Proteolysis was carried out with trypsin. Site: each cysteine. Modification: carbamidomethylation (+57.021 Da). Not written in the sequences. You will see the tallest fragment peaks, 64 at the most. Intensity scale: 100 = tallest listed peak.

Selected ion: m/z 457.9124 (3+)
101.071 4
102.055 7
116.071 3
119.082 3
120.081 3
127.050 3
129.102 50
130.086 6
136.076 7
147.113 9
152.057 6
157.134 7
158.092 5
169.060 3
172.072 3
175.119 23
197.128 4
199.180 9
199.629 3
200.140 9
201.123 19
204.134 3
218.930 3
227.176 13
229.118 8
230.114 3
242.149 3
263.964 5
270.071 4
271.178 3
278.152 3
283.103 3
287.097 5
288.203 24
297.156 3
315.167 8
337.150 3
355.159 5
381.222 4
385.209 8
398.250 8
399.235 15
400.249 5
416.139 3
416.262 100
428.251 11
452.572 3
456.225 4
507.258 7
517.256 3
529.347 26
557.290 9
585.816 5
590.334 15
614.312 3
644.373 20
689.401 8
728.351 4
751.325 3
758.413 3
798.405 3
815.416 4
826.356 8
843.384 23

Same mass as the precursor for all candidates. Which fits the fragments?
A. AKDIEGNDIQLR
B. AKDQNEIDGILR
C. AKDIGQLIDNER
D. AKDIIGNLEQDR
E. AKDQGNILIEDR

Result: A, AKDIEGNDIQLR.

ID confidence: 0.98
Ion assignments: 101.071 = imm Q; 102.055 = imm E; 158.092 = y1-NH3; 172.072 = int. GN; 175.119 = y1; 200.140 = b2; 201.123 = int. DI-CO; 229.118 = int. DI; 242.149 = int. IQ; 271.178 = y2-NH3; 287.097 = int. GND; 288.203 = y2; 297.156 = b3-H2O; 315.167 = b3; 398.250 = y3-H2O; 399.235 = y3-NH3; 416.139 = int. EGND; 416.262 = y3; 428.251 = b4; 529.347 = y4; 557.290 = b5; 614.312 = b6; 644.373 = y5; 728.351 = b7; 758.413 = y6; 798.405 = y7-NH3; 826.356 = b8-NH3; 843.384 = b8